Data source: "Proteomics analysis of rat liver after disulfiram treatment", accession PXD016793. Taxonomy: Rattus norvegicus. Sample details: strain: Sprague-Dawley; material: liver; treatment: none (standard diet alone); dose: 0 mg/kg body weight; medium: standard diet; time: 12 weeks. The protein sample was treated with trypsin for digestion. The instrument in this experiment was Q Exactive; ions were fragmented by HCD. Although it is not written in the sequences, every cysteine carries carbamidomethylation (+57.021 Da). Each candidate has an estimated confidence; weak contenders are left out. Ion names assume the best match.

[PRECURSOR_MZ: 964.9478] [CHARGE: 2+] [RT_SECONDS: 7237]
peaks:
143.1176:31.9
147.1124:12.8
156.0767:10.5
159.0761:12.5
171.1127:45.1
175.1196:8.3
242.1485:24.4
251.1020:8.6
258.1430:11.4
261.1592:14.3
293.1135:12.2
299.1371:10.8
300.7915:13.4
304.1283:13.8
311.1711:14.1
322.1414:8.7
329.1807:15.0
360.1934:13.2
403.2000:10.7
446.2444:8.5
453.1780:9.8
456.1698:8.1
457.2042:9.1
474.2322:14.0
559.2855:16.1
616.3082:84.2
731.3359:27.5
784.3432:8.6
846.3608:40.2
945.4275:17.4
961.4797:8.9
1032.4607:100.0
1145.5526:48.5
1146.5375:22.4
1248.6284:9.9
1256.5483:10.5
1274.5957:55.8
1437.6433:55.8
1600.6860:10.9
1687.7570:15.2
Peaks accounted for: 1032.46 is y9, 616.31 is y5, 1437.64 is y12, 1274.60 is y11, 1145.55 is y10, 171.11 is b2, 846.36 is y7, 143.12 is a2, 731.34 is y6, 242.15 is b3, 945.43 is y8, 559.29 is y4, 1687.76 is y14, 329.18 is b4, 311.17 is b4-18, 474.23 is b5-18, 304.13 is int. ASY-18, 147.11 is y1, 159.08 is int. AS, 293.11 is int. YE, 258.14 is y2-18, 322.14 is int. ASY, 251.10 is int. SY, 784.34 is b7
Suggested sequence: GLASYYEISVDDGPWEK (confidence 0.99)
Modifications: none | Bond coverage: 13 of 16 | Protein: NAD kinase 2, mitochondrial (Nadk2, A0A096MKG5) | Location: 301-317 | Order not shown by the fragments: G1-L2, P14-E16